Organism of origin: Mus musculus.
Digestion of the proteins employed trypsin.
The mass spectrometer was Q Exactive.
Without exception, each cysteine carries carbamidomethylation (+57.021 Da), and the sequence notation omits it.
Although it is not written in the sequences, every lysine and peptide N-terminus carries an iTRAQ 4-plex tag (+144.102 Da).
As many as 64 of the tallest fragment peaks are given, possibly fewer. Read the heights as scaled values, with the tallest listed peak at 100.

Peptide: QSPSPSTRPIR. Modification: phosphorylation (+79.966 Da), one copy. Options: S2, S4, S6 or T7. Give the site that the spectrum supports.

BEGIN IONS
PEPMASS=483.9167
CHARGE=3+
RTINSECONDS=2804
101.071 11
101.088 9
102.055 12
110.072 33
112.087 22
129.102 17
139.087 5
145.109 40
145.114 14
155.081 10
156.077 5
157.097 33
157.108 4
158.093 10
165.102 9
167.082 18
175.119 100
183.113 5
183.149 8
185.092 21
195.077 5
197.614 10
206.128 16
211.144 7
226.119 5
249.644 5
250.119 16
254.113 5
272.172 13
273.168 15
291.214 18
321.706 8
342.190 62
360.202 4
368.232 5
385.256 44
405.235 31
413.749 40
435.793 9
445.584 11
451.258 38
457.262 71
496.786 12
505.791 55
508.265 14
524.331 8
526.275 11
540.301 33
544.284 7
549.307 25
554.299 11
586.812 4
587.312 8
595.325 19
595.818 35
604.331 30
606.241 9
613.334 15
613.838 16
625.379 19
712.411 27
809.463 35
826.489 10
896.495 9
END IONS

Checked against y8 2+ at 457.262 and y9 2+ at 505.791: S2 fits, no fit for S4. Localization to S2 is in line with y7 2+ at 413.749, y8 2+ at 457.262 and y9 2+ at 505.791; localization to S6 is not. y7 2+ at 413.749, y8 2+ at 457.262 and y9 2+ at 505.791: consistent with S2, not with T7. It is on S2, making the peptide QS[Phospho]PSPSTRPIR.

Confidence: 95%
Explained peaks: y1 175.119, y3 385.256, y5 2+ 321.706, y7 826.489, y7 2+ 413.749, y8 2+ 457.262, y9 2+ 505.791, b1 273.168, y1-H2O 157.108, y1-NH3 158.093, y3-NH3 368.232, y4-NH3 524.331, y5-NH3 625.379, y6-NH3 712.411, y7-NH3 809.463, y7-NH3 2+ 405.235, y8-NH3 896.495, y9-H2O 2+ 496.786, y10-H3PO4 2+ 540.301, b2-H3PO4 342.190, b4-H3PO4 526.275, b4-H2O 606.241, p-H3PO4 3+ 451.258, int(PS-CO) 157.097, int(PS-H2O) 167.082, int(PI-CO) 183.149, int(PS) 185.092, int(PI) 211.144, imm Q 101.071, imm R-NH3 112.087, whole tag 145.109